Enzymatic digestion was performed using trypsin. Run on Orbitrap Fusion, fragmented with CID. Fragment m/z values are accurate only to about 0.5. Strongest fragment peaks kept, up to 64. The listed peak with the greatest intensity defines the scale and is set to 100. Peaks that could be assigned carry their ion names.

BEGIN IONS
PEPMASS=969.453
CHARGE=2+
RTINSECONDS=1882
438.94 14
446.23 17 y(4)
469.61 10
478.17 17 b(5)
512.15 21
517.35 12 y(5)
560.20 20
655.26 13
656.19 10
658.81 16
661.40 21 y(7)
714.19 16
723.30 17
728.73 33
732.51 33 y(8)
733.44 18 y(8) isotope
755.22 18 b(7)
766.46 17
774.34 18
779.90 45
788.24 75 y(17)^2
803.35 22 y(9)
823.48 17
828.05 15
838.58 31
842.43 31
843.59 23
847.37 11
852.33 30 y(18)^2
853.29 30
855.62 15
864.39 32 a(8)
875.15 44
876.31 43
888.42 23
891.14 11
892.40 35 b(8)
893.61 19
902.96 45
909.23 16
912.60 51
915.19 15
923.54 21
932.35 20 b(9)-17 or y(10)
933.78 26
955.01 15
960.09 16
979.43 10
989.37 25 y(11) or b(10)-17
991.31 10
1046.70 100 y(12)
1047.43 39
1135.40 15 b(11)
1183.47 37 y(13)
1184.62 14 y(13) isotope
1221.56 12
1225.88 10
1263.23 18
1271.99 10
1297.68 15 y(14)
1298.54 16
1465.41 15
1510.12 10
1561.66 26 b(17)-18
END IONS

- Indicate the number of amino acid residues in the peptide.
  Peptide length = 20 residues.

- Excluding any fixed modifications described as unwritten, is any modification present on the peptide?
  No, none.

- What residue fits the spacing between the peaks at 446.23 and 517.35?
  Here the gap is 71.12, a match for alanine (A) with its residue mass of 71.04.

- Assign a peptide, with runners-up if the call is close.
  AYEGGYNHGGEAAGSASLAR
Est. probability: 99%